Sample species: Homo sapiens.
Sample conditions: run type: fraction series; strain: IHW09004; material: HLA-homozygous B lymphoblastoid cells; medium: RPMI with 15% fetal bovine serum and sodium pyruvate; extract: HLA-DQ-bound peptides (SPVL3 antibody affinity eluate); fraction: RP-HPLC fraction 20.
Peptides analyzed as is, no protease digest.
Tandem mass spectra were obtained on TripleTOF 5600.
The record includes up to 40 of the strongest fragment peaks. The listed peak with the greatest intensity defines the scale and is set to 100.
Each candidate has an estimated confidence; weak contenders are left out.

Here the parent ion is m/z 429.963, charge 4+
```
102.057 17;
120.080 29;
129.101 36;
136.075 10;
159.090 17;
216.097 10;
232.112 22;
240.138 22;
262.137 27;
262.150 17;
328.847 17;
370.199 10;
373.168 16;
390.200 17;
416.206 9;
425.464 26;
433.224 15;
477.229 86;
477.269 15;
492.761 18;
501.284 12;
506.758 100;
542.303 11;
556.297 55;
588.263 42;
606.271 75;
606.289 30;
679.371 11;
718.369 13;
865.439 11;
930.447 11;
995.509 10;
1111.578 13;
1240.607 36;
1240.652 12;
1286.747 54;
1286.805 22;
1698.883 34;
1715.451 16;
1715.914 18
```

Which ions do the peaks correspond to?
[(506.758, "b7++"), (477.229, "y4"), (606.271, "y5"), (556.297, "b8++"), (588.263, "y5-H2O"), (1240.607, "b9"), (120.080, "F immonium"), (262.137, "y2"), (425.464, "prec-H2O++++"), (159.090, "W immonium"), (390.200, "y3"), (373.168, "y3-NH3"), (433.224, "b6++"), (1111.578, "b8"), (679.371, "b5"), (865.439, "b6"), (136.075, "Y immonium"), (216.097, "internal SQ")]

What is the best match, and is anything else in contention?
KHLHYWFVESQKD (prob. 99%)

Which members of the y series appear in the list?
y2, y3, y4 and y5.